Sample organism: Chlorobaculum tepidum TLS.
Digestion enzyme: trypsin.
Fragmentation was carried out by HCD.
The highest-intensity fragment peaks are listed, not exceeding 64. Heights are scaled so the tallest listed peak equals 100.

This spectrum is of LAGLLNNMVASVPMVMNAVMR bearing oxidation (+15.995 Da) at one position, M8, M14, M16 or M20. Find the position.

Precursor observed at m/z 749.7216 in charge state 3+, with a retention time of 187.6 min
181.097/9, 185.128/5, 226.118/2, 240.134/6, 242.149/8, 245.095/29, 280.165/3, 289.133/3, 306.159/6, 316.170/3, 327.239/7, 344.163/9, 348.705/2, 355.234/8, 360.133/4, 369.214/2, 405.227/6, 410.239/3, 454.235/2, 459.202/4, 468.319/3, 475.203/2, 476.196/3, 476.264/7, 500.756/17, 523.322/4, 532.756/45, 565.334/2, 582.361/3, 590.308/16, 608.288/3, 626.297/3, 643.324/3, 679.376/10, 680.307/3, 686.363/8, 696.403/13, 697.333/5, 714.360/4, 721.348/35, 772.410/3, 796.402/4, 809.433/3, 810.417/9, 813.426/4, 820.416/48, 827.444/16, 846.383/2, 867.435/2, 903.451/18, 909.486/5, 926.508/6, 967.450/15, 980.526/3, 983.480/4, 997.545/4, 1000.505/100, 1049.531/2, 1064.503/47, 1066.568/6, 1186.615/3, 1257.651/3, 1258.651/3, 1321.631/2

Supporting ion data: y6 at 721.348 and y7 at 820.416. Fit: M14, not M16. The site that agrees with y9++ at 532.756, b8 at 827.444 and y9 at 1064.503 is M14 and not M8. The ions y5 at 590.308, y6 at 721.348 and y7 at 820.416 fit M14 and not M20. LAGLLNNMVASVPM(ox)VMNAVMR, modified at M14.

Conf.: 99%
Peak identities: b2 (185.128); b3 (242.149); internal PM(ox) (245.095); y2-NH3 (289.133); y2 (306.159); a4 (327.239); internal VPM(ox) (344.163); b4 (355.234); internal NNM (360.133); y3 (405.227); internal NNMV (459.202); b5 (468.319); internal PM(ox)VM (475.203); y4 (476.264); y9-CH4SO++ (500.756); y9++ (532.756); b6-NH3 (565.334); b6 (582.361); y5 (590.308); b7-NH3 (679.376); b7 (696.403); y6 (721.348); b8-H2O (809.433); b8-NH3 (810.417); y7 (820.416); b8 (827.444); y8-CH4SO (903.451); b9-NH3 (909.486); b9 (926.508); y8 (967.450); b10-NH3 (980.526); b10 (997.545); y9-CH4SO (1000.505); y9 (1064.503); b11-H2O (1066.568); y12-CH4SO (1257.651); y12-CH4SO iso1 (1258.651); y12 (1321.631)